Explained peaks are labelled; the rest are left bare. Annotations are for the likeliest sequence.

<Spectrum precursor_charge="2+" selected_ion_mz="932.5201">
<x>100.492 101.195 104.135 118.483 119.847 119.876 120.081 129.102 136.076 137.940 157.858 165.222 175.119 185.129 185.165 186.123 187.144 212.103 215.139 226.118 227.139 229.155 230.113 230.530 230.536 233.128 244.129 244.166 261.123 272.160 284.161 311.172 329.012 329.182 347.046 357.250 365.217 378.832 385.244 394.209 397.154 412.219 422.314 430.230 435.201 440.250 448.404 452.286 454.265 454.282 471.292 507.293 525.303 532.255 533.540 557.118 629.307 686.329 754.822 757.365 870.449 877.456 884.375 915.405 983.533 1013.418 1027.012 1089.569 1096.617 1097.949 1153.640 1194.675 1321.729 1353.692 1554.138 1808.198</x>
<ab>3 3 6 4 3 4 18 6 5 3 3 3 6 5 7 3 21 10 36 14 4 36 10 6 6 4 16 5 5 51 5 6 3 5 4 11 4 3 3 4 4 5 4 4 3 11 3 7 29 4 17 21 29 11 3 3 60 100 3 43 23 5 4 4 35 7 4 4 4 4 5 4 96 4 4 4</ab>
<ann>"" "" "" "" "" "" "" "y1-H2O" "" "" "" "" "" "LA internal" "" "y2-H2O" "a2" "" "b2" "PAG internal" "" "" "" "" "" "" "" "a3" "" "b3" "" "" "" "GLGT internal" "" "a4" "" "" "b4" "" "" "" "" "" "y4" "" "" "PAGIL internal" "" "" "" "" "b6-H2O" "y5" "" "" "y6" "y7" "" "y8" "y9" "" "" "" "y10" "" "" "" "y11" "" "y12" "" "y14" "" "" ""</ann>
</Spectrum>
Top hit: TLGLGTPAGILLAGPPGC(pam)GK
Estimated confidence: likely, 70%
Runners-up: another sequence or form, unlikely, 30%
Observed mass: 1863.026 Da

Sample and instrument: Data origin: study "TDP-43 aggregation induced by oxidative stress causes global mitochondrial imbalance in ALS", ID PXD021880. Sample origin: Mus musculus. Proteins were subjected to digestion with trypsin. The mass spectrometer was Q Exactive HF. Charge deconvolution was applied to those fragments whose charge was readable.